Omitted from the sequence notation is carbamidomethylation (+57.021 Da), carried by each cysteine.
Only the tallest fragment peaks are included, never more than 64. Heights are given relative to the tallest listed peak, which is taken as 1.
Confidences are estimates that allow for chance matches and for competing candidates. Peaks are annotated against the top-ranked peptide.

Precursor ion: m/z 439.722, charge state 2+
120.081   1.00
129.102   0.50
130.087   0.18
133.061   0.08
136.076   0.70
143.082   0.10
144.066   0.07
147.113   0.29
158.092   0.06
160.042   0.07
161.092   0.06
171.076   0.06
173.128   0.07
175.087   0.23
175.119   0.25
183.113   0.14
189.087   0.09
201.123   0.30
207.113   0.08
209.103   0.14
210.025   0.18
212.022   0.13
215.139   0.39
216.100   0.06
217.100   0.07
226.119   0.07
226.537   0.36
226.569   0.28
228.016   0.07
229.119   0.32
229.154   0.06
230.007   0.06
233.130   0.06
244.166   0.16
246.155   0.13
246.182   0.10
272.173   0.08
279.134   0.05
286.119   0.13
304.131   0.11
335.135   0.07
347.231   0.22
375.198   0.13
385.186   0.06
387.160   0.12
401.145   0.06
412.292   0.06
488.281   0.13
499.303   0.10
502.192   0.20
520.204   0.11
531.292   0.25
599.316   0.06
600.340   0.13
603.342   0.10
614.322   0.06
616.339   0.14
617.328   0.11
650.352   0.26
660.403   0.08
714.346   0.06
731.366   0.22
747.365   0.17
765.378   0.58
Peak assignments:
- y1 +R, 175.119
- y2 +A, 246.155
- y3 +E, 375.198
- y4 +L, 488.281
- y5 +Q, 616.339
- y6 +D, 731.366
- y1-17, 158.092
- y5-17, 599.316
- y6-17, 714.346
- imm F, 120.081
Peptide: FDQLEAR
Assignment confidence: 99%
PTMs: none
Chemical formula: C38H59N11O13
Theoretical neutral mass: 877.4294 Da
Explained intensity: 20%
Bond coverage: 6 of 6
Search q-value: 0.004
Source protein: S-layer protein (Ferpe_0779, H9UBK3)
Species: Fervidobacterium pennivorans
Precursor neutral mass: 877.429 Da
Order taken from the database: none

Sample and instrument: This sample is of Fervidobacterium pennivorans DSM 9078 origin. Sample details: strain: DSM 9078; genome: CP003260. Digestion: trypsin. For these measurements the instrument was Orbitrap Exploris 480.